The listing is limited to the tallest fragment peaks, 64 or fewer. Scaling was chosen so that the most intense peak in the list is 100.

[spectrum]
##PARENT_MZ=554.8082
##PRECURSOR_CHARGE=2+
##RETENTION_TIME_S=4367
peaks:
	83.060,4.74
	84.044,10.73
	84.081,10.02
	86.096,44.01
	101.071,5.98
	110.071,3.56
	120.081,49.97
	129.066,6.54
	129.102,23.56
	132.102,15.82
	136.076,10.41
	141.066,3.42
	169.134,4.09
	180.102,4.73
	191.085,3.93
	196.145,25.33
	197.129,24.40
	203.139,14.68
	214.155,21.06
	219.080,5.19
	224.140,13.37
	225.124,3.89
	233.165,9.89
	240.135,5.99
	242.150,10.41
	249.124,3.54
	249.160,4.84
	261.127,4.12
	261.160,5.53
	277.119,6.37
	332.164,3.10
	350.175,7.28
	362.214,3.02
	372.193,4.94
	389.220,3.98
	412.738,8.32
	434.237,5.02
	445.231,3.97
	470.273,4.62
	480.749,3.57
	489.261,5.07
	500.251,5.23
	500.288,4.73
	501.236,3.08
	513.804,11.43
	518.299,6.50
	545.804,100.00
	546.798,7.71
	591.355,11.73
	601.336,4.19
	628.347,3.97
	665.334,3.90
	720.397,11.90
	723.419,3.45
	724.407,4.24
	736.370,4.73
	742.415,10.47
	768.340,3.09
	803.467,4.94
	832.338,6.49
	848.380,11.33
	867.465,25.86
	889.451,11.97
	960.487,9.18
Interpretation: QLFEKIM[+15.9949]AL
Reliability: 0.99
Other candidates: none
Modifications: oxidation on M7
Calculated mass: 1107.5998 Da
Precursor error: +1.8 ppm
Cleavages seen: 6 of 8
Protein: RNA helicase aquarius (AQR, O60306)
Neutral mass: 1107.602 Da
Assignments:
imm E-H2O: 84.044
imm K-NH3: 84.081
imm L/I: 86.096
a1: 101.071
imm F: 120.081
y1: 132.102
internal M[+15.9949]A-CO: 191.085
y2: 203.139
a2: 214.155
internal M[+15.9949]A: 219.080
b2-H2O: 224.140
b2-NH3: 225.124
internal LF-CO: 233.165
b2: 242.150
internal FE-CO: 249.124
internal IM[+15.9949]: 261.127
internal LF: 261.160
internal FE: 277.119
y3-H2O: 332.164
y3: 350.175
b3-NH3: 372.193
b3: 389.220
y7++: 434.237
b7-NH3++: 445.231
b8-NH3++: 480.749
b8++: 489.261
b4-H2O: 500.251
b4-NH3: 501.236
internal LFEK: 518.299
p-H2O++: 545.804
y5: 591.355
b5-H2O: 628.347
y6: 720.397
b6-NH3: 742.415
y7-CH4SO: 803.467
y7: 867.465
b7-NH3: 889.451
b8-NH3: 960.487

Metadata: The sample was obtained from Homo sapiens. Prep note: protease digestion skipped. Fragmentation was carried out by HCD, with Orbitrap Fusion as the instrument.